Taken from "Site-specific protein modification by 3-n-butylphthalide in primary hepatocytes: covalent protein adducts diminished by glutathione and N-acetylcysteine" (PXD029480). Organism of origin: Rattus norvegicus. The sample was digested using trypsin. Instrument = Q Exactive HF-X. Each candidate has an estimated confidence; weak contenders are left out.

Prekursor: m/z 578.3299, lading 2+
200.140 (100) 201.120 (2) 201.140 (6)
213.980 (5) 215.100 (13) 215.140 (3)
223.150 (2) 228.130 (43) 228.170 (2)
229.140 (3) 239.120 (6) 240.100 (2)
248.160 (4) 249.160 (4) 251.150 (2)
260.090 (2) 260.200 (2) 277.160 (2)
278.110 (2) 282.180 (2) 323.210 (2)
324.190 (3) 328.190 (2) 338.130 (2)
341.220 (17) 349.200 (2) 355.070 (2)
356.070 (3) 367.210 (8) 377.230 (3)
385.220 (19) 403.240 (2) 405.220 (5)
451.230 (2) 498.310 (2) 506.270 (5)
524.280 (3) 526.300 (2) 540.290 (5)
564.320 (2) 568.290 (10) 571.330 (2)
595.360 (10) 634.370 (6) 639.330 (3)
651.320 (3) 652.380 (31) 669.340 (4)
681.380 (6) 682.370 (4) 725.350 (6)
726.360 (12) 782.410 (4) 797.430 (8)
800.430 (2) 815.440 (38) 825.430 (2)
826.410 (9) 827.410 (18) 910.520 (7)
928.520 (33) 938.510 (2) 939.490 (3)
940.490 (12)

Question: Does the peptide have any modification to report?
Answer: The answer is no.

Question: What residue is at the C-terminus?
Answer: K, lysine.

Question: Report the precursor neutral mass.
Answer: With 1.00728 as the proton mass, (m/z − 1.00728) × 2 = 1154.645 Da.

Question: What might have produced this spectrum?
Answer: NILYGPLHTK
Confidence: 99%

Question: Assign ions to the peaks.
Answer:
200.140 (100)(a2) 201.120 (2)(?) 201.140 (6)(?)
213.980 (5)(?) 215.100 (13)(?) 215.140 (3)(?)
223.150 (2)(?) 228.130 (43)(b2) 228.170 (2)(?)
229.140 (3)(?) 239.120 (6)(?) 240.100 (2)(?)
248.160 (4)(y2) 249.160 (4)(?) 251.150 (2)(int. LH)
260.090 (2)(?) 260.200 (2)(?) 277.160 (2)(?)
278.110 (2)(?) 282.180 (2)(?) 323.210 (2)(b3-H2O)
324.190 (3)(b3-NH3) 328.190 (2)(?) 338.130 (2)(?)
341.220 (17)(b3) 349.200 (2)(?) 355.070 (2)(?)
356.070 (3)(?) 367.210 (8)(y3-H2O) 377.230 (3)(?)
385.220 (19)(y3) 403.240 (2)(?) 405.220 (5)(?)
451.230 (2)(?) 498.310 (2)(y4) 506.270 (5)(?)
524.280 (3)(?) 526.300 (2)(?) 540.290 (5)(?)
564.320 (2)(?) 568.290 (10)(?) 571.330 (2)(?)
595.360 (10)(y5) 634.370 (6)(y6-H2O) 639.330 (3)(?)
651.320 (3)(?) 652.380 (31)(y6) 669.340 (4)(?)
681.380 (6)(?) 682.370 (4)(?) 725.350 (6)(?)
726.360 (12)(?) 782.410 (4)(?) 797.430 (8)(y7-H2O)
800.430 (2)(?) 815.440 (38)(y7) 825.430 (2)(?)
826.410 (9)(?) 827.410 (18)(?) 910.520 (7)(y8-H2O)
928.520 (33)(y8) 938.510 (2)(?) 939.490 (3)(?)
940.490 (12)(?)

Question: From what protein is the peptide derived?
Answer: Alpha-aminoadipic semialdehyde dehydrogenase (Aldh7a1, Q64057), residues 366 to 375.

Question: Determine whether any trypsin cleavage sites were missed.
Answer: The peptide contains none.